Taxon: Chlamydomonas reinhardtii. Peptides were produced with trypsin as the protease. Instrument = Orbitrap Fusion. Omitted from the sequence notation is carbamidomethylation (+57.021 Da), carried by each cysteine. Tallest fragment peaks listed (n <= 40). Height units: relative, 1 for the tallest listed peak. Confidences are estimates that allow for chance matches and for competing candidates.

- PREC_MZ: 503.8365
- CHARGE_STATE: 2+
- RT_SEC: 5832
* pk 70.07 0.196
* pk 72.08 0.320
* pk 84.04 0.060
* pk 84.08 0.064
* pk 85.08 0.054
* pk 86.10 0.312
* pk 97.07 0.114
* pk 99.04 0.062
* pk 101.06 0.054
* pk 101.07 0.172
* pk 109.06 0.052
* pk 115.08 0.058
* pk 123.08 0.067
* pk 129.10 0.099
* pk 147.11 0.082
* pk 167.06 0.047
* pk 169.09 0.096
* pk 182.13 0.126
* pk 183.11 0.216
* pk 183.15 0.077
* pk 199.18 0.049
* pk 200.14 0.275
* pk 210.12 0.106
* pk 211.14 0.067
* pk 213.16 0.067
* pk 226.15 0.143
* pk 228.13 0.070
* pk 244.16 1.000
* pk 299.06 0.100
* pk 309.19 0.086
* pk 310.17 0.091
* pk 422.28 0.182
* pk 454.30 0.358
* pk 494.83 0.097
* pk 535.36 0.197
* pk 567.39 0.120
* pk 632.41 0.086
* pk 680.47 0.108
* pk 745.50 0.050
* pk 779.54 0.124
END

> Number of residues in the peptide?
9 residues long.

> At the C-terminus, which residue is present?
That is lysine (K).

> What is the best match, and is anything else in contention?
QVVLIPIPK
Match confidence: 99%

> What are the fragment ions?
70.07 Imm-P
72.08 Imm-V
84.04 Imm-Q-NH3
84.08 Imm-K-NH3
86.10 Imm-L/I
101.07 a1+
129.10 y1-H2O+
147.11 y1+
183.15 internal IP-CO
200.14 a2+
210.12 b2-H2O+
211.14 internal IP
213.16 internal VL
226.15 y2-H2O+
228.13 b2+
244.16 y2+
309.19 b3-H2O+
310.17 b3-NH3+
422.28 b4-H2O+
454.30 y4+
494.83 precursor-H2O++
535.36 b5-H2O+
567.39 y5+
632.41 b6-H2O+
680.47 y6+
745.50 b7-H2O+
779.54 y7+

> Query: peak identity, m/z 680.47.
Ion: y6+. m/z: 680.47. Corresponds to the last 6 residues (LIPIPK), charge 1+.